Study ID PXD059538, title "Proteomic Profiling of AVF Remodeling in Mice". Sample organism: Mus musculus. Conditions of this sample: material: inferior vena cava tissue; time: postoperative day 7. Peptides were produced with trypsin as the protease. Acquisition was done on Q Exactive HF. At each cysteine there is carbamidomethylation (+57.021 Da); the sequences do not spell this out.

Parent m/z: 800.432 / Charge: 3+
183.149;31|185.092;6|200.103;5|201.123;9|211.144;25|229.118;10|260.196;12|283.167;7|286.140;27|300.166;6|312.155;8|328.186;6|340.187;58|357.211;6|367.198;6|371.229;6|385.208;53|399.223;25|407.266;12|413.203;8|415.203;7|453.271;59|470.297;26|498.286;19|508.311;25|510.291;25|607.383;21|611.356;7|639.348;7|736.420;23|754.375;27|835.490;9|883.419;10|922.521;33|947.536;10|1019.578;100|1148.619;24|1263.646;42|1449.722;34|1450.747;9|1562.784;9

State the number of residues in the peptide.
Length: 21 residues.

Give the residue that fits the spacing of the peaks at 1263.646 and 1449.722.
The difference is 186.076, which corresponds to tryptophan (W), residue mass 186.079.

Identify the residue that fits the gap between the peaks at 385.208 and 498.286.
The step is 113.078; leucine or isoleucine (L/I) has residue mass 113.084 and matches it.

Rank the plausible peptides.
VDLGIPLELWDEPSVEVTFLK, 99%

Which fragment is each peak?
- 260.20: y2
- 407.27: y3
- 508.31: y4
- 607.38: y5
- 736.42: y6
- 835.49: y7
- 922.52: y8
- 1019.58: y9
- 510.29: y9^2
- 1148.62: y10
- 1263.65: y11
- 1449.72: y12
- 328.19: b3
- 385.21: b4
- 498.29: b5
- 367.20: b4-H2O
- 357.21: a4
- 470.30: a5
- 183.15: int IP-CO
- 185.09: int PS
- 201.12: int VT
- 211.14: int IP
- 229.12: int DL
- 286.14: int DLG
- 340.19: int PLE
- 399.22: int DLGI
- 413.20: int EPSV
- 453.27: int IPLE
- 639.35: int PLELW
- 754.38: int PLELWD

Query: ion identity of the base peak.
m/z 1019.578 is assigned as y9, that is, the last 9 residues (PSVEVTFLK), charge 1+.